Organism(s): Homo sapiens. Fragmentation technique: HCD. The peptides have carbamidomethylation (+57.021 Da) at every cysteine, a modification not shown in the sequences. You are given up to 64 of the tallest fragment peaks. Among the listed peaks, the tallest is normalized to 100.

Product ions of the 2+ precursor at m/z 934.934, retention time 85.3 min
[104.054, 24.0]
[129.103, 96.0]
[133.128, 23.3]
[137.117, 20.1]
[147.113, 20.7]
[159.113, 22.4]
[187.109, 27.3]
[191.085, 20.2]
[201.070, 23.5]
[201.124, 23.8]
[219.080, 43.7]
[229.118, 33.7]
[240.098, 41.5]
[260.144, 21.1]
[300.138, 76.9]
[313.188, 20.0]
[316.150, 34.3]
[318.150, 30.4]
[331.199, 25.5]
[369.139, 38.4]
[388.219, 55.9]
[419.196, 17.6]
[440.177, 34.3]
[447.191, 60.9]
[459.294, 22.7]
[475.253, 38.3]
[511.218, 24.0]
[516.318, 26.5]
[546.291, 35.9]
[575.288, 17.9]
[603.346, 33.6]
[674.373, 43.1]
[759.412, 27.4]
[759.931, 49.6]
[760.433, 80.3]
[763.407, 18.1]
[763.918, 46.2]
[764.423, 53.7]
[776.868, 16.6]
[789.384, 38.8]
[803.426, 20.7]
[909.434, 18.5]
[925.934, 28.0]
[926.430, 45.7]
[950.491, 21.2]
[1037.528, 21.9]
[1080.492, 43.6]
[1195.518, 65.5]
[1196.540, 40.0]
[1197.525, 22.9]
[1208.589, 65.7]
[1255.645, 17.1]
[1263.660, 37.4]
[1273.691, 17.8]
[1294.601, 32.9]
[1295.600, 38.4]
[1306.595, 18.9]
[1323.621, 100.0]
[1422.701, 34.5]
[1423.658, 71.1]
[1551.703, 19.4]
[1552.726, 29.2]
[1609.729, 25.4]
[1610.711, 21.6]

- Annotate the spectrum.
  [(104.05, "immonium M"), (129.10, "y1-H2O"), (147.11, "y1"), (191.09, "a2"), (201.07, "b2-H2O"), (219.08, "b2"), (300.14, "b3-H2O"), (313.19, "PSK internal"), (316.15, "SVE internal"), (318.15, "b3"), (419.20, "a4"), (447.19, "b4"), (459.29, "y4"), (516.32, "y5"), (603.35, "y6"), (803.43, "y8"), (925.93, "prec-H2O++"), (926.43, "prec-NH3++"), (950.49, "y9"), (1037.53, "y10"), (1208.59, "y12"), (1306.60, "y13-NH3"), (1323.62, "y13"), (1422.70, "y14")]

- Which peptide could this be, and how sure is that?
  - MSVEVDGNSFEASGPSKK, probability 0.90

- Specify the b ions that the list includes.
  b2, b3 and b4.

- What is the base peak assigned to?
  m/z 1323.621 is due to y13, that is, the last 13 residues (DGNSFEASGPSKK), charge 1+.

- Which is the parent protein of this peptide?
  Interleukin enhancer-binding factor 3 (ILF3, Q12906), residues 434 to 451.